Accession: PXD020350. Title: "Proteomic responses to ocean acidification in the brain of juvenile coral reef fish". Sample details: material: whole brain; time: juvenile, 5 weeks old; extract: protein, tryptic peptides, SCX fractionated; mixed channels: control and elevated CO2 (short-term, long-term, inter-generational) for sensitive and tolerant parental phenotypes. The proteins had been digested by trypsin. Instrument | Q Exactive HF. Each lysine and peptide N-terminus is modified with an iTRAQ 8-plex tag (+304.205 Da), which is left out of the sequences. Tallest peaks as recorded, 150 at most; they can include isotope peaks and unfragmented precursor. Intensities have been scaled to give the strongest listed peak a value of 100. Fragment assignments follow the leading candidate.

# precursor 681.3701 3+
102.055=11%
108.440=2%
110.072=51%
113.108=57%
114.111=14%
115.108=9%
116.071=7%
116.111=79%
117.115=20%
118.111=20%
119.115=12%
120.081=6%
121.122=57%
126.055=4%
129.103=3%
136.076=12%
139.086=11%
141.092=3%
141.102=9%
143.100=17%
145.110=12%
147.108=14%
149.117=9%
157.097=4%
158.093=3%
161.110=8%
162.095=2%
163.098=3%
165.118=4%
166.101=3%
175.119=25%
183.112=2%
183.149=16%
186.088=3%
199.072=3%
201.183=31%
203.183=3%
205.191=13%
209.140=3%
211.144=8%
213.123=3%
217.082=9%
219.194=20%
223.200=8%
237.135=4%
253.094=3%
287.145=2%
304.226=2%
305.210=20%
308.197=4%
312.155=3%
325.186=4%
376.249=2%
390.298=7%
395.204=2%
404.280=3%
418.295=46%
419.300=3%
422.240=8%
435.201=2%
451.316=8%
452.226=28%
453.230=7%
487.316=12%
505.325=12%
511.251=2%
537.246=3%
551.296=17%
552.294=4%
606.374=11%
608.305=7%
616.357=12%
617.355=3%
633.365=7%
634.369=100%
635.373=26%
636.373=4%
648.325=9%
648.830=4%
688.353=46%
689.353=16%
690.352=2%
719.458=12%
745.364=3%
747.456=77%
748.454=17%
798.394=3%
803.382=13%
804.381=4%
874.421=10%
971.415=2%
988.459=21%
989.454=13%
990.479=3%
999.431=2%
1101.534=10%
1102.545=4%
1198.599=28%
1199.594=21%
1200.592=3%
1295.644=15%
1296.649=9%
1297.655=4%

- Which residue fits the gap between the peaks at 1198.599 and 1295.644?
  A gap of 97.045 fits proline (P), residue mass 97.053.

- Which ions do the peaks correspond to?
  102.06 immonium E, 110.07 immonium H, 113.11 reporter ion, 114.11 reporter ion, 115.11 reporter ion, 116.11 reporter ion, 117.12 reporter ion, 118.11 reporter ion, 119.12 reporter ion, 121.12 reporter ion, 129.10 int VG-CO, 136.08 immonium Y, 157.10 int VG, 158.09 y1-NH3, 175.12 y1, 183.15 int LP-CO, 186.09 int NA, 199.07 int SE-H2O, 209.14 int HV-CO, 211.14 int LP, 217.08 int SE, 237.14 int HV, 253.09 int DH, 305.21 cleaved tag, 308.20 int LPP, 325.19 int PIN, 390.30 a1, 395.20 y3, 418.30 b1, 419.30 b1+i, 422.24 int PPIN, 435.20 y4-NH3, 452.23 y4, 453.23 y4+i, 487.32 b2-H2O, 505.33 b2, 511.25 int PINAD, 551.30 y5, 552.29 y5+i, 606.37 a3, 608.31 int PPINAD, 616.36 b3-H2O, 617.36 b3-H2O+i, 634.37 b3, 635.37 b3+i, 636.37 b3+2i, 648.33 y12^2, 648.83 y12^2+i, 688.35 y6, 689.35 y6+i, 690.35 y6+2i, 719.46 a4, 747.46 b4, 748.45 b4+i, 803.38 y7, 804.38 y7+i, 874.42 y8, 971.42 y9-NH3, 988.46 y9, 989.45 y9+i, 1101.53 y10, 1102.55 y10+i, 1198.60 y11, 1199.59 y11+i, 1200.59 y11+2i, 1295.64 y12, 1296.65 y12+i, 1297.66 y12+2i

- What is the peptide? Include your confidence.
  ISELPPINADHVGGYR
P(correct): 99%

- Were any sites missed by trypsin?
  Count: 0.

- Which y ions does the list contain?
  y1, y3, y4, y5, y6, y7, y8, y9, y10, y11 and y12.

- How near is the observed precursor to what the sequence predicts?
  That is an error of -0.7 ppm, since the calculated m/z is 681.3706.

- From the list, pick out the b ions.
  b1, b2, b3 and b4.